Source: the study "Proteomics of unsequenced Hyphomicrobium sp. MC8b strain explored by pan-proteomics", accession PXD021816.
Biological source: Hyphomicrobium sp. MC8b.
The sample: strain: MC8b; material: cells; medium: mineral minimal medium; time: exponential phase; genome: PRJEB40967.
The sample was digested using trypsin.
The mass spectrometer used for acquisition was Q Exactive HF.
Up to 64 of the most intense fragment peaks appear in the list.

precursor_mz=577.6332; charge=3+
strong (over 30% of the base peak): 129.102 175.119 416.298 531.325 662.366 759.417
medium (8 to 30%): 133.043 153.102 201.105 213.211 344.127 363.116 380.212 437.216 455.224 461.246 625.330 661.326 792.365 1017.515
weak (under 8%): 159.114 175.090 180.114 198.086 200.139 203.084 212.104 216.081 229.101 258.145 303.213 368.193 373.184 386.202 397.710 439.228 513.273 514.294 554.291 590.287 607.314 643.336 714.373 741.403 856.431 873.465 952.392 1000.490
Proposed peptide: EGAKSVAAGSNPMDLKR (confident)
Mods: none
Calculated mass: 1729.8781 Da
Precursor error: -0.2 ppm
Matched intensity: 63%
Bonds covered: 10 of 16
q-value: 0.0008
Stretches of unproven order: E1-K4, S5-A7, G9-S10
Ions assigned:
y_1	175.119
y_3-NH3^2	200.139
int PM-CO	201.105
int NP	212.104
int PM	229.101
int SVA	258.145
y_2	303.213
int PMD	344.127
b_4-H2O	368.193
y_6^2	380.212
b_4	386.202
y_3	416.298
b_5-H2O	455.224
y_4-NH3	514.294
y_4	531.325
b_6-H2O	554.291
b_7-H2O	625.330
b_7	643.336
y_5	662.366
b_8	714.373
y_6-H2O	741.403
y_6	759.417
y_7-NH3	856.431
y_7	873.465
y_9-NH3	1000.490
y_9	1017.515